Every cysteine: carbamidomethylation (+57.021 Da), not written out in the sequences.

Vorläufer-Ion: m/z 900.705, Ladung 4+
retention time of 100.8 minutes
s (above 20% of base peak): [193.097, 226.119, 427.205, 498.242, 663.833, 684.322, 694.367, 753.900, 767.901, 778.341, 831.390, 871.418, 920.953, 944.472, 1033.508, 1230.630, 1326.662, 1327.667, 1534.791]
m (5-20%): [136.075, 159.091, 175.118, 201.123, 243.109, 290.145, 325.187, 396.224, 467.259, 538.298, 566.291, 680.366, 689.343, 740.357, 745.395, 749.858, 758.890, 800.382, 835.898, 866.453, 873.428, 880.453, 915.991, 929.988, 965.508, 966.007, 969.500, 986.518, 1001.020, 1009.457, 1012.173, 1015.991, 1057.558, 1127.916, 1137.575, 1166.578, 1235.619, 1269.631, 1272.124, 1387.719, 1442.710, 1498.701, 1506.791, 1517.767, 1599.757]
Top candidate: VTVEHPDKLE[Dehydrated]EKFPQVAATGDGPDIIFWAHDR - outside chance, 35%; alternatively VTVEHPD[Dehydrated]KLEEKFPQVAATGDGPDIIFWAHDR - outside chance, 30%; alternatively VTVEHPDKLEE[Dehydrated]KFPQVAATGDGPDIIFWAHDR - outside chance, 15%
Observed mass: 3598.791 Da
Peak annotations for the leading candidate:
- 159.09: immonium W
- 175.12: y1+
- 201.12: b2+
- 226.12: internal PQ
- 290.15: y2+
- 325.19: internal PQV
- 396.22: internal PQVA
- 427.21: y3+
- 467.26: internal PQVAA
- 498.24: y4+
- 538.30: a5+
- 566.29: b5+
- 663.83: y11++
- 684.32: y5+
- 689.34: y19+++
- 694.37: b12++
- 749.86: y13++
- 758.89: b13-H2O++
- 767.90: b13++
- 800.38: y14++
- 831.39: y6+
- 835.90: y15++
- 871.42: y16++
- 880.45: b15++
- 920.95: y17++
- 929.99: b16++
- 944.47: y7+
- 965.51: b17++
- 966.01: b17++ iso1
- 1001.02: b18++
- 1012.17: y27+++
- 1033.51: y19++
- 1057.56: y8+
- 1137.58: b21++
- 1235.62: y22++
- 1269.63: y10+
- 1272.12: b24++
- 1326.66: y11+
- 1327.67: y11+ iso1
- 1387.72: b12+
- 1498.70: y13+
- 1506.79: a13+
- 1517.77: y27++
- 1534.79: b13+
- 1599.76: y14+

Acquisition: The sample was taken from Homo sapiens. Recorded for this sample: material: recombinant DNMT3A1 (1-427) in complex with H3Kc36me2 nucleosomes; treatment: EDC/sulfo-NHS cross-linking; extract: gel bands above DNMT3A1 1-427, tryptic digest. Digestion was done with trypsin. Instrument used: Orbitrap Fusion Lumos.